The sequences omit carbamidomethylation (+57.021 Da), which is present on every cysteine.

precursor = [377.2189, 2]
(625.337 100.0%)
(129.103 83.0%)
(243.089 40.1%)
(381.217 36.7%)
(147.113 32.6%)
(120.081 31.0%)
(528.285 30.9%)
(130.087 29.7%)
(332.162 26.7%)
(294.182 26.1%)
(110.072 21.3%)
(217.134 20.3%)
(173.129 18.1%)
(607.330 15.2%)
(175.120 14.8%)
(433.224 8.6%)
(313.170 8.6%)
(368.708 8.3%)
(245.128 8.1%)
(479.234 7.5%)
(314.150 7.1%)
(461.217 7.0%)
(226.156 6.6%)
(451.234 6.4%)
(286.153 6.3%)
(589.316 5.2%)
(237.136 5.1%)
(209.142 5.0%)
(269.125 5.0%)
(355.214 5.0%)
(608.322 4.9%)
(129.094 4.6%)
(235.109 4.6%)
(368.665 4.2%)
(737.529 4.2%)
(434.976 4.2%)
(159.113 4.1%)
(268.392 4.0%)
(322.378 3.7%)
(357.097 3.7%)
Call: KPFSFK [99%]
Molecular formula: C38H56N8O8; Monoisotopic mass: 752.4221 Da; Precursor mass error: +1.5 ppm; Explained intensity: 74%; Measured neutral mass: 752.423 Da; Order not fixed by the main ion series: none
Assigned peaks: y1 147.113, y2 294.182, y3 381.217, y4 528.285, y5 625.337, y5^2 313.170, b2 226.156, b5 607.330, y1-H2O 129.103, y1-NH3 130.087, b3-H2O 355.214, b5-H2O 589.316, precursor-NH3^2 368.708, internal PF-CO 217.134, internal FS 235.109, internal PF 245.128, internal PFS-H2O 314.150, internal PFS 332.162, internal PFSF 479.234, Imm-F 120.081

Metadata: Source species: Homo sapiens. Proteins were cut into peptides with trypsin. Which fragmentation method? HCD.